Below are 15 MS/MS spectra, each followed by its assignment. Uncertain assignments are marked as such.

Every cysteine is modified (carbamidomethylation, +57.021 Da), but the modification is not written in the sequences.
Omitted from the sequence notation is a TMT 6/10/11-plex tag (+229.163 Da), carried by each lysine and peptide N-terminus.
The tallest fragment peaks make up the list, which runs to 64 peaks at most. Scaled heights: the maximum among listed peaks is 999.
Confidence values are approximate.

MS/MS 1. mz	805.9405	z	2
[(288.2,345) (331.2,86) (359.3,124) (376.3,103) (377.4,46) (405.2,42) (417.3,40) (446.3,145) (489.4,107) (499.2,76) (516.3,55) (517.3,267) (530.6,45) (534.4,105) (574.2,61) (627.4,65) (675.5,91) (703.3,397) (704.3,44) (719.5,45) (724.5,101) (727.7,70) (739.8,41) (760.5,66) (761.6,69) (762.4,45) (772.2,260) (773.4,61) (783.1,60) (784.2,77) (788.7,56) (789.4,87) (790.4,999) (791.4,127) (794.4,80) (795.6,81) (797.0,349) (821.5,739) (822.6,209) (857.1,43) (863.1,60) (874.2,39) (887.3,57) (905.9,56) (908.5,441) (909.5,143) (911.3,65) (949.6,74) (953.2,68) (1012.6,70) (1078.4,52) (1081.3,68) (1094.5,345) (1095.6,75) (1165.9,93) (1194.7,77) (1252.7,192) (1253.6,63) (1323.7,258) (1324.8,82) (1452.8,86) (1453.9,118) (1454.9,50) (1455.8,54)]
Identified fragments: {"288.2": "y2 +IR", "417.3": "y3 +E", "627.4": "y5 +PI", "724.5": "y6 +P", "821.5": "y7 +P", "908.5": "y8 +S", "1094.5": "y9 +W", "1252.7": "y11 +SA", "359.3": "b1 +E", "446.3": "b2 +S", "517.3": "b3 +A", "703.3": "b4 +W", "790.4": "b5 +S", "887.3": "b6 +P", "1194.7": "b9 +PPI", "1323.7": "b10 +E", "499.2": "b3-H2O", "331.2": "a1", "489.4": "a3", "675.5": "a4", "797.0": "precursor-H2O^2", "704.3": "b4 isotope", "791.4": "b5 isotope", "822.6": "y7 isotope", "909.5": "y8 isotope", "1095.6": "y9 isotope", "1253.6": "y11 isotope", "1324.8": "b10 isotope"}
Sequences that fit:
1. ESAWSPPPIEIR (almost certain)
Elemental formula: C71[13C]4H116N17[15N]O21 | Protein's organism: Homo sapiens | Order taken from the database: P8-I9, I11-R12

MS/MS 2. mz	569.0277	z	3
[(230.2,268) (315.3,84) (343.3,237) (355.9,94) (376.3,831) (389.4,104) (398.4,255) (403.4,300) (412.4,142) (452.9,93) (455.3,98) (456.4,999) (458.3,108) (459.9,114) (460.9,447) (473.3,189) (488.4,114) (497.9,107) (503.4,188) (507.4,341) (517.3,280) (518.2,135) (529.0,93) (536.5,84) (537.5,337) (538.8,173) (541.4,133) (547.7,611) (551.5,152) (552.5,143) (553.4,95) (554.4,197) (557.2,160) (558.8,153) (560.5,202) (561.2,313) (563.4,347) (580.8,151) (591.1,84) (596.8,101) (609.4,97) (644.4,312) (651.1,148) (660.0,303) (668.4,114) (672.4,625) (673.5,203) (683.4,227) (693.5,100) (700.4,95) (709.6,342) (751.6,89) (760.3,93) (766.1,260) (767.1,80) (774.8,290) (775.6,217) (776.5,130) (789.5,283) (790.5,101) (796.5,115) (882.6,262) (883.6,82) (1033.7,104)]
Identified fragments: {"488.4": "y4", "672.4": "y6 +PS", "882.6": "y8 +PI", "343.3": "b1 +I", "355.9": "b4^2 +RPN", "412.4": "b5^2 +L", "460.9": "b6^2 +P", "1033.7": "b7 +I", "517.3": "b7^2", "609.4": "b9^2 +PS", "660.0": "b10^2 +T", "709.6": "b11^2 +V", "766.1": "b12^2 +L", "693.5": "b4-NH3", "315.3": "a1", "563.4": "precursor-H2O^3", "673.5": "y6 isotope", "883.6": "y8 isotope"}
Sequences that fit:
1. IRPNLPIPSTVLR (almost certain)
Elemental formula: C75[13C]4H138N21[15N]O19 | Protein's organism: Homo sapiens | Order taken from the database: R2-N4, P8-S9

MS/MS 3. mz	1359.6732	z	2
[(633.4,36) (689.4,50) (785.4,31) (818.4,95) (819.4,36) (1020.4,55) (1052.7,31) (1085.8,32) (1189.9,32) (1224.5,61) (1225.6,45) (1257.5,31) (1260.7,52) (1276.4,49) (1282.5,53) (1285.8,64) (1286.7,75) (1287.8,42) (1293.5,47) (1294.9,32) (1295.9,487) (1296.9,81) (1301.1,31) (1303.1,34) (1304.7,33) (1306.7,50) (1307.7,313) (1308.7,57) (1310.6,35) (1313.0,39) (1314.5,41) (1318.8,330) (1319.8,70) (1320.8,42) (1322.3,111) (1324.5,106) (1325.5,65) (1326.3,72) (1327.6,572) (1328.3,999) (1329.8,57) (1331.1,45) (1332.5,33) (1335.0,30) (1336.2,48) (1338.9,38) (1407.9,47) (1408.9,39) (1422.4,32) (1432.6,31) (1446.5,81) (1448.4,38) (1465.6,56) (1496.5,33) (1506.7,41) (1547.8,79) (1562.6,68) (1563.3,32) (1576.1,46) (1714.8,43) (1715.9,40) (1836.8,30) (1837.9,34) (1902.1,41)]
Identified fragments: {"689.4": "y6", "818.4": "y7 +E", "1020.4": "y9 +SD", "1224.5": "y11 +GF", "785.4": "b5", "1260.7": "b9", "1329.8": "b10-H2O", "819.4": "y7 isotope", "1225.6": "y11 isotope"}
Sequences that fit:
1. LIESLSQM[+15.9949]LSM[+15.9949]GFSDEGGWLTR (highly likely)
Elemental formula: C115[13C]4H189N28[15N]O39S2 | Protein's organism: Homo sapiens | Order taken from the database: L1-L5, S6-L9, S10-M11, G12-F13, S14-D15, G17-R22

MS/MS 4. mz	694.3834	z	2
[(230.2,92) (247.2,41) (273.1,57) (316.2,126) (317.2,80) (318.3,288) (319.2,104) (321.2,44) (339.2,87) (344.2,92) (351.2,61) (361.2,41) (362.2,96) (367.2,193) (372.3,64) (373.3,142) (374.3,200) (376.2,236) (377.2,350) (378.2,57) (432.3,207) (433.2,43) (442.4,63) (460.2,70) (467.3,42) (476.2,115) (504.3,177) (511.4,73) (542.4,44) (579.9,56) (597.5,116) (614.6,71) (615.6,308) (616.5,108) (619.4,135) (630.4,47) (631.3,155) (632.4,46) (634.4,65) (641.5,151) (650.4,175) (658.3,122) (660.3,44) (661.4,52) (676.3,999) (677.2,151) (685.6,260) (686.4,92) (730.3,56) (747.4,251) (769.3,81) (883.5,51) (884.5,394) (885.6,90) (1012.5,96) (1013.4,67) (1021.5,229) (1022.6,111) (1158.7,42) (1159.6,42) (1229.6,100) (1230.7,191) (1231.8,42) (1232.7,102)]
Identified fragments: {"376.2": "y1 +K", "619.4": "y3 +NE", "747.4": "y4 +Q", "374.3": "y4^2", "884.5": "y5 +H", "1021.5": "y6 +H", "511.4": "y6^2", "367.2": "b1 +H", "504.3": "b2 +H", "641.5": "b3 +H", "769.3": "b4 +Q", "883.5": "b5 +N", "1012.5": "b6 +E", "730.3": "y4-NH3", "339.2": "a1", "476.2": "a2", "685.6": "precursor-H2O^2", "885.6": "y5 isotope", "1013.4": "b6 isotope", "1022.6": "y6 isotope"}
Sequences that fit:
1. HHHQNEK (almost certain)
Elemental formula: C54[13C]8H96N18[15N]2O16 | Order taken from the database: none

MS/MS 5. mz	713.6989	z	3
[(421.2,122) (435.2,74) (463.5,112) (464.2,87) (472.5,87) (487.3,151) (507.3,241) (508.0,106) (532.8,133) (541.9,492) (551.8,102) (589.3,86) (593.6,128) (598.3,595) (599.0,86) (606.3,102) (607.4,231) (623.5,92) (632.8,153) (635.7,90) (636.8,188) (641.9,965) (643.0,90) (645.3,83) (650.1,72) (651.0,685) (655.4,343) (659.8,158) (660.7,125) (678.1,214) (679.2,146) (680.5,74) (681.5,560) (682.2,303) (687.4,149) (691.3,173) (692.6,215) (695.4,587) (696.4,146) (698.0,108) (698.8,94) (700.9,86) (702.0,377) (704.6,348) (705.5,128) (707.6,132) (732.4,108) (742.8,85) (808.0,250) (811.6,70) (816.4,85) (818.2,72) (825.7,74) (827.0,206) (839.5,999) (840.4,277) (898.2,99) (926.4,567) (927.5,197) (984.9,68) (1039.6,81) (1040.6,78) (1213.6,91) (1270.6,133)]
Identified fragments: {"487.3": "y4", "655.4": "y6 +PA", "839.5": "y8 +PS", "1039.6": "y10 +LS", "1270.6": "y13 +GSS", "635.7": "y13^2", "704.6": "y14^2 +H", "645.3": "b4", "732.4": "b5 +S", "435.2": "b6^2 +H", "507.3": "b8^2 +GS", "651.0": "b11^2 +SLS", "742.8": "b13^2 +PS", "827.0": "b15^2 +PA", "541.9": "b9-H2O^2", "641.9": "b11-H2O^2", "598.3": "b10-H2O^2 or y12-H2O^2", "607.4": "y12^2 or b10^2", "926.4": "y9 or b7", "1213.6": "y12 or b10", "840.4": "y8 isotope"}
Sequences that fit:
1. AALCSHGSSLSPSPAPSQR (almost certain)
Elemental formula: C86[13C]4H148N27[15N]O30S | Protein's organism: Homo sapiens | Order taken from the database: A1-C4, G7-S8, L10-S11, P12-S13, P14-A15, P16-R19

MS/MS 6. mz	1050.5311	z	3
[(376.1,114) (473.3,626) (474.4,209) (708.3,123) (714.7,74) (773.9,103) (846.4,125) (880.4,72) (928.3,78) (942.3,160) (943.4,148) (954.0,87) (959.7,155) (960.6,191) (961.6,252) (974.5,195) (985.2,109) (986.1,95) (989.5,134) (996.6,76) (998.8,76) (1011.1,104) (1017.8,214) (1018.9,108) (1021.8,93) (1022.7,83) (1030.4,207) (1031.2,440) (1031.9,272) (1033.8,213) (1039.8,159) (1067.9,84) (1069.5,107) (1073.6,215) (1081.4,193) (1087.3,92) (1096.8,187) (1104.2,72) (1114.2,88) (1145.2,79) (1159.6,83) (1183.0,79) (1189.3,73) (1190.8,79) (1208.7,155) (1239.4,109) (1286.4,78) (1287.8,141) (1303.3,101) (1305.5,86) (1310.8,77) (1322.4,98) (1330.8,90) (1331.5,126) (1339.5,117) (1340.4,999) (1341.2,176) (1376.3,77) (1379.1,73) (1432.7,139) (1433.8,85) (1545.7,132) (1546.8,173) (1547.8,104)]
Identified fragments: {"376.1": "y1 +K", "473.3": "y2 +P", "942.3": "y9", "1039.8": "y10 +P", "998.8": "b21^2", "1310.8": "b29^2", "1339.5": "b30^2 +G", "961.6": "b20-H2O^2", "474.4": "y2 isotope"}
Sequences that fit:
1. LCGPRPGPGGGNGGPAGGGHGNPPGGGGSGPK (about even)

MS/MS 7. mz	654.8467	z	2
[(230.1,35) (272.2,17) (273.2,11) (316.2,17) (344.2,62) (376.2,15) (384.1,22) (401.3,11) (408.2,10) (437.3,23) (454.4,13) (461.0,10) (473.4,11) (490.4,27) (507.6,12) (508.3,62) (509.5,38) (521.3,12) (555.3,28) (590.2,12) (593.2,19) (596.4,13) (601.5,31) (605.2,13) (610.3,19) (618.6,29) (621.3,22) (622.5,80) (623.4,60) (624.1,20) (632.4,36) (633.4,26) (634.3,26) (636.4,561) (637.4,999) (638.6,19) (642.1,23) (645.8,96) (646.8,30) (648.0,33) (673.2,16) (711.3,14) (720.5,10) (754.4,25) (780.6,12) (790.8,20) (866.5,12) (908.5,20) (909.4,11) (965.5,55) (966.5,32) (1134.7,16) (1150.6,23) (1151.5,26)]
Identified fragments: {"965.5": "y10", "344.2": "b2 +GG", "645.8": "precursor-H2O^2", "966.5": "y10 isotope"}
Sequences that fit:
1. GGGGGPQPAEPR (highly likely)
Elemental formula: C52[13C]4H90N17[15N]O18 | Protein's organism: Homo sapiens | Order taken from the database: G1-G2, G3-R12

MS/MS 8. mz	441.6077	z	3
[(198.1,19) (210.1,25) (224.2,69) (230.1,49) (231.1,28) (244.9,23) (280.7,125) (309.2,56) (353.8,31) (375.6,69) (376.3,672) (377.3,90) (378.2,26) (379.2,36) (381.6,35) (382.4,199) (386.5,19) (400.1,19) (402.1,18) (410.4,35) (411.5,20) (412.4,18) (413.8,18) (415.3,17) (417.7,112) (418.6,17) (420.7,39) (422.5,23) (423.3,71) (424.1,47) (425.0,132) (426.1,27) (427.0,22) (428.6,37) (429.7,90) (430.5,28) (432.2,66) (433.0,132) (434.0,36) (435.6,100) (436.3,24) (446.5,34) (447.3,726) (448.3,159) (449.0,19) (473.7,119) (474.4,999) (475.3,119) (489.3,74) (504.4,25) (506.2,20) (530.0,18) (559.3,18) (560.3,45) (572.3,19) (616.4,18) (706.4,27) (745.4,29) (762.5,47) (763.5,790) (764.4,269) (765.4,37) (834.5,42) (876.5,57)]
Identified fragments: {"376.3": "y1 +K", "447.3": "y2 +A", "560.3": "y3 +L", "280.7": "y3^2", "309.2": "y4^2 +G", "706.4": "b4", "353.8": "b4^2", "763.5": "b5 +G", "382.4": "b5^2", "876.5": "b6 +L", "474.4": "b7^2 +A", "745.4": "b5-H2O", "429.7": "b6-H2O^2", "435.6": "precursor-H2O^3", "377.3": "y1 isotope", "448.3": "y2 isotope"}
Sequences that fit:
1. ITDFGLAK (almost certain)
Elemental formula: C56[13C]8H105N11[15N]2O16 | Protein's organism: Homo sapiens | Order taken from the database: I1-F4

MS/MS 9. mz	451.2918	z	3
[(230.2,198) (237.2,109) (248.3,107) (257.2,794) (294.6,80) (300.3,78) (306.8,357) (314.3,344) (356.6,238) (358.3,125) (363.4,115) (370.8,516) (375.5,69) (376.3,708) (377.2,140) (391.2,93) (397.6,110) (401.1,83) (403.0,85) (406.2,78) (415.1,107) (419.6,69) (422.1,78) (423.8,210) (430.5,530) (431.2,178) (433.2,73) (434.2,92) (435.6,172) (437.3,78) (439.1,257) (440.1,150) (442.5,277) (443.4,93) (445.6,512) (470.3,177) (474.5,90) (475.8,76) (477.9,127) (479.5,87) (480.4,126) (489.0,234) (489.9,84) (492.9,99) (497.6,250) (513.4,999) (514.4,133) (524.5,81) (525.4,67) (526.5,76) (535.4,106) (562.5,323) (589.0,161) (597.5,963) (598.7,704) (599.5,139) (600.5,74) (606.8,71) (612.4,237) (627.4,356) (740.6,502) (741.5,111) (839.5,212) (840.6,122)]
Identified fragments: {"376.3": "y1 +K", "513.4": "y2 +H", "257.2": "y2^2", "612.4": "y3 +V", "306.8": "y3^2", "363.4": "y4^2 +I", "437.3": "y5^2 +F", "627.4": "b3 +HLF", "314.3": "b3^2", "740.6": "b4 +I", "370.8": "b4^2", "839.5": "b5 +V", "489.0": "b6^2 +H", "358.3": "y1-H2O", "445.6": "precursor-H2O^3", "377.2": "y1 isotope", "514.4": "y2 isotope", "741.5": "b4 isotope", "840.6": "b5 isotope"}
Sequences that fit:
1. HLFIVHK (almost certain)
Elemental formula: C60[13C]8H108N14[15N]2O12 | Order taken from the database: H1-L2

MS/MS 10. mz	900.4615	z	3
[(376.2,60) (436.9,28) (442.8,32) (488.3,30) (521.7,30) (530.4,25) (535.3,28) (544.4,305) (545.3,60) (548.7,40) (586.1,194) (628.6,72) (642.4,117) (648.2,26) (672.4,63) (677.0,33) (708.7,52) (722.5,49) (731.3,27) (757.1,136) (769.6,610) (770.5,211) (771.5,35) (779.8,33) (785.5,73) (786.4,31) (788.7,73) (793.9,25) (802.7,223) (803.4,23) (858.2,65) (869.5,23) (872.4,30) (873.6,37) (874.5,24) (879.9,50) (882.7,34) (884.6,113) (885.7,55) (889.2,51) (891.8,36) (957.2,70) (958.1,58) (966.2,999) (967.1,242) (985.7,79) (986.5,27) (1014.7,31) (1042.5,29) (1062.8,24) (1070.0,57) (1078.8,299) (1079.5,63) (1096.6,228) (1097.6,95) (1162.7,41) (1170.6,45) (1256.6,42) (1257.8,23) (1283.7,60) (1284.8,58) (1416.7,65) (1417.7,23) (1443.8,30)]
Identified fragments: {"376.2": "y1 +K", "544.4": "y3 +PA", "769.6": "y5 +PQ", "884.6": "y6 +D", "442.8": "y6^2", "1096.6": "y8 +PD", "1256.6": "y9 +C", "1416.7": "y10 +C", "535.3": "b3 +TFG", "785.5": "b5 +HL", "872.4": "b6 +S", "985.7": "b7 +L", "1042.5": "b8 +G", "1170.6": "b9 +Q", "586.1": "b9^2", "1283.7": "b10 +I", "642.4": "b10^2", "1443.8": "b11 +C", "802.7": "b12^2 +C", "966.2": "b15^2 +PDD", "1078.8": "b17^2 +PQ", "1162.7": "b19^2 +PA", "757.1": "y11-NH3^2", "545.3": "y3 isotope", "770.5": "y5 isotope", "786.4": "b5 isotope", "885.7": "y6 isotope", "986.5": "b7 isotope", "1097.6": "y8 isotope", "1257.8": "y9 isotope", "1284.8": "b10 isotope", "1417.7": "y10 isotope"}
Sequences that fit:
1. TFGHLSLGQICCPDDPQPAK (almost certain)
Elemental formula: C112[13C]8H189N29[15N]2O35S2 | Protein's organism: Homo sapiens | Order taken from the database: T1-G3, H4-L5, P13-D14, P16-Q17, P18-A19

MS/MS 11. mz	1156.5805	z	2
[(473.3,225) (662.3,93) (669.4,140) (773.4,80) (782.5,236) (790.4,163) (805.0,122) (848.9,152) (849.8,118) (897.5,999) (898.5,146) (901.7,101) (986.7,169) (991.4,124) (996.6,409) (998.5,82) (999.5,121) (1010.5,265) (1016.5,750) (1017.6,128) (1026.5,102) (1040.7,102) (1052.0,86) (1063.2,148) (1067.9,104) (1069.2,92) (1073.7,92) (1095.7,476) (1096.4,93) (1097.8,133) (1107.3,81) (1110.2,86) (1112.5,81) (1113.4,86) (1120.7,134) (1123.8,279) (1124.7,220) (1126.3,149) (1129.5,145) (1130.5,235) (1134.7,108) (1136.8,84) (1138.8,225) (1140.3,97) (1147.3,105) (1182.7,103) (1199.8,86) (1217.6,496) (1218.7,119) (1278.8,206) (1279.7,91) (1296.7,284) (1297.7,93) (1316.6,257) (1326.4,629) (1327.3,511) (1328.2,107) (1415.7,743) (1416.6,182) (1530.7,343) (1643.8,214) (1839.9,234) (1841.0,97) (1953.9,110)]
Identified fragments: {"662.3": "y6", "790.4": "y7 +Q", "1016.5": "y9 +PE", "1130.5": "y10 +N", "1217.6": "y11 +S", "1316.6": "y12 +V", "1415.7": "y13 +V", "1530.7": "y14 +D", "1643.8": "y15 +L", "1839.9": "y17 +PV", "1953.9": "y18 +N", "473.3": "b2 +EN", "669.4": "b4 +PV", "782.5": "b5 +L", "897.5": "b6 +D", "996.6": "b7 +V", "1095.7": "b8 +V", "1182.7": "b9 +S", "1296.7": "b10 +N", "773.4": "y7-NH3", "998.5": "y9-H2O", "999.5": "y9-NH3", "1112.5": "y10-H2O", "1278.8": "b10-H2O", "898.5": "b6 isotope", "1017.6": "y9 isotope", "1218.7": "y11 isotope", "1297.7": "b10 isotope", "1416.6": "y13 isotope", "1841.0": "y17 isotope"}
Sequences that fit:
1. ENPVLDVVSNPEQTAGEER (almost certain)
Elemental formula: C94[13C]4H159N26[15N]O37 | Protein's organism: Homo sapiens | Order taken from the database: P3-V4, P11-E12, T14-R19

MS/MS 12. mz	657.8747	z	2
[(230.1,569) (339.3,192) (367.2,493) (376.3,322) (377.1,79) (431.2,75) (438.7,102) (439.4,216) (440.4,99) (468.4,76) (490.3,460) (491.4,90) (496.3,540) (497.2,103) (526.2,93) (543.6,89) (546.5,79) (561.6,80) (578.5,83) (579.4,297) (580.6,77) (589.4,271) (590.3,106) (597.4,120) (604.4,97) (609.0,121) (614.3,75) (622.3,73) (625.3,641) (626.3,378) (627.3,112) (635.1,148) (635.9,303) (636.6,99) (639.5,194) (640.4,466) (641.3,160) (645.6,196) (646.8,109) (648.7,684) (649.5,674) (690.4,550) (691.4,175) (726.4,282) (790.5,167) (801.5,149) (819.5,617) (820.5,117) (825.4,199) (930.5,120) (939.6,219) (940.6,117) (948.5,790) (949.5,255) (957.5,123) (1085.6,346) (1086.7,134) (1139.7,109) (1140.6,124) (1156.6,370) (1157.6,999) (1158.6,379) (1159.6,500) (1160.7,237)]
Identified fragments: {"376.3": "y1 +K", "490.3": "y2 +N", "589.4": "y3 +V", "690.4": "y4 +T", "819.5": "y5 +E", "948.5": "y6 +E", "367.2": "b1 +H", "496.3": "b2 +E", "625.3": "b3 +E", "726.4": "b4 +T", "825.4": "b5 +V", "939.6": "b6 +N", "801.5": "y5-H2O", "930.5": "y6-H2O", "339.3": "a1", "468.4": "a2", "597.4": "a3", "648.7": "precursor-H2O^2", "377.1": "y1 isotope", "491.4": "y2 isotope", "497.2": "b2 isotope", "590.3": "y3 isotope", "691.4": "y4 isotope", "820.5": "y5 isotope", "940.6": "b6 isotope", "949.5": "y6 isotope"}
Sequences that fit:
1. HEETVNK (almost certain)
Elemental formula: C51[13C]8H97N13[15N]2O18 | Protein's organism: Homo sapiens | Order taken from the database: none

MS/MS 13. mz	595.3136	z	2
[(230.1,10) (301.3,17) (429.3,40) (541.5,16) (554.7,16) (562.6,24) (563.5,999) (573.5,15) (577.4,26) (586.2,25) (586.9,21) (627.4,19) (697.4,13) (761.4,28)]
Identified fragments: {"563.5": "y5", "761.4": "y7 +PT", "301.3": "b1 +A", "429.3": "b2 +Q"}
Sequences that fit:
1. AQPTPGM[+15.9949]SR (highly likely)
Elemental formula: C46[13C]4H85N14[15N]O16S | Protein's organism: Homo sapiens | Order taken from the database: P3-T4, P5-R9

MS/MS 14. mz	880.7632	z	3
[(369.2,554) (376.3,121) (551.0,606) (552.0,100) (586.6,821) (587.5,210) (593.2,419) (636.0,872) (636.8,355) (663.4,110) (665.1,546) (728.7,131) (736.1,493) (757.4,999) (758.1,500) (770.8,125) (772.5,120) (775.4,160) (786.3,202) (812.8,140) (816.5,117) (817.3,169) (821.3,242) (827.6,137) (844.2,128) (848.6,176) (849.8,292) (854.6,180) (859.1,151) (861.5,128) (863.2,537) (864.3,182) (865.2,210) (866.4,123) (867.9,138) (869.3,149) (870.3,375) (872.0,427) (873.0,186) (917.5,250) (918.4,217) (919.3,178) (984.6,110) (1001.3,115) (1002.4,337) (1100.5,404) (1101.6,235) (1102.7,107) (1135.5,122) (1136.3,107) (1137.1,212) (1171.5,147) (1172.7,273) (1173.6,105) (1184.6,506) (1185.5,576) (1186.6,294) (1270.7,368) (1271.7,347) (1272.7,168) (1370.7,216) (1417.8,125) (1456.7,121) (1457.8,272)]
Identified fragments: {"369.2": "y3 +PPR", "786.3": "y6 +ECQ", "917.5": "y7 +M", "1184.6": "y10 +PAV", "1370.7": "y12 +GE", "770.8": "y14^2 +AV", "1100.5": "b8", "1171.5": "b9 +A", "1270.7": "b10 +V", "636.0": "b10^2", "1456.7": "b12 +GE", "728.7": "b12^2", "812.8": "b14^2 +PA", "1185.5": "b20^2", "1101.6": "b8 isotope", "1271.7": "b10 isotope"}
Sequences that fit:
1. QNPSDVMVAVGEPAVMECQPPR (highly likely)
Elemental formula: C108[13C]4H183N30[15N]O36S3 | Protein's organism: Homo sapiens | Order taken from the database: Q1-V8, G11-E12, P13-A14, E17-Q19, P21-R22

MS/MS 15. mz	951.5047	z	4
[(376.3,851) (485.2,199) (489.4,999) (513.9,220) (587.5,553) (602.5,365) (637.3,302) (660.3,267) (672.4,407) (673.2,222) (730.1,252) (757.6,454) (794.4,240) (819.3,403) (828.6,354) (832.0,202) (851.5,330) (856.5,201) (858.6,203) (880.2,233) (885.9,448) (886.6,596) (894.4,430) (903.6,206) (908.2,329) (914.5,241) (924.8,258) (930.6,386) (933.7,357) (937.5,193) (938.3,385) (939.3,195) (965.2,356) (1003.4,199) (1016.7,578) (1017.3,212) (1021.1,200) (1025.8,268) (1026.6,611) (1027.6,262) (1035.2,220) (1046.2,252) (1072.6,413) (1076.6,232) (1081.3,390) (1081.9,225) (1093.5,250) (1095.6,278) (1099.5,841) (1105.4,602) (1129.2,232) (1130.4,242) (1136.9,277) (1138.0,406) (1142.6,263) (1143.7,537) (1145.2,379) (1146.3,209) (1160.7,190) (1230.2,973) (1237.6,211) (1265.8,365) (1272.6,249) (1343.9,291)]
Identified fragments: {"376.3": "y1 +K", "489.4": "y2 +L", "602.5": "y3 +I", "730.1": "y11^2", "858.6": "y13^2 +EQ", "937.5": "y15^2 +SA", "1016.7": "y17^2 +GT", "1081.3": "y18^2 +E", "1145.2": "y19^2 +Q", "1230.2": "y21^2 +GI", "856.5": "b7", "1026.6": "b9 +GI", "513.9": "b9^2", "1343.9": "b12 +FVA", "885.9": "b16^2", "914.5": "b17^2 +G", "965.2": "b18^2 +T", "1237.6": "b23^2", "1035.2": "b20-H2O^2", "757.6": "b6 or b14^2", "828.6": "y5-NH3 or a7", "1265.8": "y22^2 or b24^2", "1272.6": "y9 or b11", "1027.6": "b9 isotope"}
Sequences that fit:
1. LAGGNDVGIFVAGIQEGTSAEQEGLQEGDQILK selected as M+1 (highly likely)
Elemental formula: C159[13C]8H271N41[15N]2O57 | Order taken from the database: L1-V7, G8-I9, F10-A12, G13-I14, S19-A20, E21-Q22, G24-Q30

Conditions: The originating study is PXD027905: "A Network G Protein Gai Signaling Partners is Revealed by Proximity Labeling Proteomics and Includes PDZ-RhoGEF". The sample is from Homo sapiens. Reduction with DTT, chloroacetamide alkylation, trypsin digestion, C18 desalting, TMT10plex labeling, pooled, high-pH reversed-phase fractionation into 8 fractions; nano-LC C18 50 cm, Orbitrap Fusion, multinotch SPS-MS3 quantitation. The digestion used trypsin. Setup: Orbitrap Fusion, CID. Fragment tolerance: 0.5 m/z.